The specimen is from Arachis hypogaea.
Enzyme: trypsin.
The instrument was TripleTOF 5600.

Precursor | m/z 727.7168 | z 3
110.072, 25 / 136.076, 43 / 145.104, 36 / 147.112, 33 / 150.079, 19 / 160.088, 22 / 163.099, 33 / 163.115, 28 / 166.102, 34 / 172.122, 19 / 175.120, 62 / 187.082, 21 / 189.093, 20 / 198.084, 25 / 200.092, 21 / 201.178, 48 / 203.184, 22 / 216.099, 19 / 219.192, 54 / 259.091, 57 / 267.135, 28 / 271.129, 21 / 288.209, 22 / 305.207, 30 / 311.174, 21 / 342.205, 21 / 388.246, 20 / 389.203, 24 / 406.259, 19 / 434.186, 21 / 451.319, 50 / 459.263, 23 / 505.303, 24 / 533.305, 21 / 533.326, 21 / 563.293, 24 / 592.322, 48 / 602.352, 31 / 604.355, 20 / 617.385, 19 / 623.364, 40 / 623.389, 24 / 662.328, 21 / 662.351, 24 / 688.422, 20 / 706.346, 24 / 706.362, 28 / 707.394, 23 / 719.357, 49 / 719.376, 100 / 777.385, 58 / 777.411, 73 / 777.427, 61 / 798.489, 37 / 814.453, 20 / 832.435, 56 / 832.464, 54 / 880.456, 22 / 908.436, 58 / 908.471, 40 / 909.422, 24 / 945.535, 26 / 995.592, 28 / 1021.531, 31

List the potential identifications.
(itraq8)-TGENAMINTLIGESSAIR (0.99)

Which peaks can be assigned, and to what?
175.120 = y1, 406.259 = b1, 533.305 = y5, 592.322 = b3, 662.351 = y6, 706.362 = b4, 719.376 = y7, 777.411 = b5, 814.453 = y8-H2O, 832.464 = y8, 880.456 = a6, 908.436 = b6, 945.535 = y9, 1021.531 = b7

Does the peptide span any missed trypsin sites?
Zero missed sites.